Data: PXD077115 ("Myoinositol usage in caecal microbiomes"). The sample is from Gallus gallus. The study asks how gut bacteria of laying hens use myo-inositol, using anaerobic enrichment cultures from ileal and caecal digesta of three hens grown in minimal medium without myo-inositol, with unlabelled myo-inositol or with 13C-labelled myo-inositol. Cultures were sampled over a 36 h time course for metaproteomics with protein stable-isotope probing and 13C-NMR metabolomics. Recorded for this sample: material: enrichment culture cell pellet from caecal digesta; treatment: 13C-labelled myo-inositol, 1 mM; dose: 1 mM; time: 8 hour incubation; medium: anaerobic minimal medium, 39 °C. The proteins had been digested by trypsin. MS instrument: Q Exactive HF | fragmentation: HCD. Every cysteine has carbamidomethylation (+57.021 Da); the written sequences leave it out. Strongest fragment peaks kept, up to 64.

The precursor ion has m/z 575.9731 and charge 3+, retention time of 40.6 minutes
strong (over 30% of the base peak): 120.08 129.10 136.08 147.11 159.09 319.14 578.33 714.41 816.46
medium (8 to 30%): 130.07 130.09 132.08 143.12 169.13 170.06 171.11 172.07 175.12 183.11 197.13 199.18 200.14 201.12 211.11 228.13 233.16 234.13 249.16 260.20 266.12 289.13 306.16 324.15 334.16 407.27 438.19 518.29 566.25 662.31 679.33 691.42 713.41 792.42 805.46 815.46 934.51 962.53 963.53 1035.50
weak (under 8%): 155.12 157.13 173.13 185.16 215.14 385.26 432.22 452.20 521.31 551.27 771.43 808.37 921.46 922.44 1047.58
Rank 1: LNWHQLENIGNFIK
Probability: 99%
Also possible: none in contention
Elemental formula: C80H120N22O21
Theoretical neutral mass: 1724.8998 Da
Error: -1.4 ppm
Intensity explained: 56%
Bonds covered: 11 of 13
Source protein: Calponin (CNN3, A0A1L1RWF6)
Position in protein: 78-91
Fragment assignments: 120.08 -> F immonium, 159.09 -> W immonium, 578.33 -> y5, 129.10 -> y1-H2O, 147.11 -> y1, 319.14 -> GNF internal, 130.09 -> y1-NH3, 260.20 -> y2, 228.13 -> b2, 679.33 -> b5, 200.14 -> a2, 805.46 -> y7, 324.15 -> WH internal, 691.42 -> y6, 172.07 -> GN internal, 266.12 -> HQ internal, 143.12 -> IG-CO internal, 792.42 -> b6, 211.11 -> b2-NH3, 438.19 -> NWH internal, 171.11 -> IG internal, 566.25 -> NWHQ internal, 407.27 -> y3, 662.31 -> b5-NH3, 1035.50 -> b8, 934.51 -> y8, 921.46 -> b7, 551.27 -> b4, 432.22 -> IGNF internal, 521.31 -> y4, 1047.58 -> y9